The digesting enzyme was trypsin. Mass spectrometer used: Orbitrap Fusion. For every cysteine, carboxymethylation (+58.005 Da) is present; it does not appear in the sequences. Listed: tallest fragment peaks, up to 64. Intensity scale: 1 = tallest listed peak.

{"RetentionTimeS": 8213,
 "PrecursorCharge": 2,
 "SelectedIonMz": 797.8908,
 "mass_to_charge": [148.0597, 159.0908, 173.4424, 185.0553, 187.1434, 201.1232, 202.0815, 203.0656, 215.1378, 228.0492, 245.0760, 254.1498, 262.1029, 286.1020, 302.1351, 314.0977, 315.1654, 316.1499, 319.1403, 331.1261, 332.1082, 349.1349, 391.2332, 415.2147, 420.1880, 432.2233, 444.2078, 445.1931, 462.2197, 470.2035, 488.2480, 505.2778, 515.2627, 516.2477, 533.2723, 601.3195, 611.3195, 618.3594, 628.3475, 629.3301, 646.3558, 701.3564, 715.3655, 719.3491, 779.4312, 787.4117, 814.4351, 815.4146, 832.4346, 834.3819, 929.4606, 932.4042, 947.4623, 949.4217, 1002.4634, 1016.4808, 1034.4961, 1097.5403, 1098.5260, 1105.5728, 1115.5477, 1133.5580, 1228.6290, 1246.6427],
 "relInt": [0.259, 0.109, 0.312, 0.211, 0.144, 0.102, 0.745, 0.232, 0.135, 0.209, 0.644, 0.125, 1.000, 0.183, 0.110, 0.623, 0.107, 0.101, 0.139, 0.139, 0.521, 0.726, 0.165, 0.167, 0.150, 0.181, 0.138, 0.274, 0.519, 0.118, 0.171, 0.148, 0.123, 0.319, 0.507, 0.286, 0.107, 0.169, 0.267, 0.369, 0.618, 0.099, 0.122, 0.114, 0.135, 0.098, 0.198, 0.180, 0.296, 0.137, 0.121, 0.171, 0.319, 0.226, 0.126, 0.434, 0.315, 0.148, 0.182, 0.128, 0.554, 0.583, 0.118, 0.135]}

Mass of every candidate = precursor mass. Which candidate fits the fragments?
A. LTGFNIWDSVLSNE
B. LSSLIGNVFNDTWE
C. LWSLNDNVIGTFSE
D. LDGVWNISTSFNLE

A = LTGFNIWDSVLSNE. Counting the matched b and y ions gives 13 for A, 2 for B, 1 for C and 1 for D.

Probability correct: 0.99
Annotated peaks: 148.0597 y1+, 159.0908 Imm-W, 185.0553 int. DS-H2O, 187.1434 a2+, 201.1232 int. LS, 202.0815 int. SN, 203.0656 int. DS, 215.1378 b2+, 245.0760 y2-NH3+, 254.1498 b3-H2O+, 262.1029 y2+, 302.1351 int. DSV, 315.1654 int. LSN, 319.1403 int. GFN, 331.1261 y3-H2O+, 332.1082 y3-NH3+, 349.1349 y3+, 420.1880 int. TGFN, 432.2233 int. GFNI, 444.2078 y4-H2O+, 445.1931 y4-NH3+, 462.2197 y4+, 505.2778 a5+, 515.2627 b5-H2O+, 516.2477 b5-NH3+, 533.2723 b5+, 618.3594 a6+, 628.3475 b6-H2O+, 629.3301 b6-NH3+, 646.3558 b6+, 815.4146 b7-NH3+, 832.4346 b7+, 929.4606 b8-H2O+, 932.4042 y8-NH3+, 947.4623 b8+, 949.4217 y8+, 1016.4808 b9-H2O+, 1034.4961 b9+, 1105.5728 a10+, 1115.5477 b10-H2O+, 1133.5580 b10+, 1228.6290 b11-H2O+, 1246.6427 b11+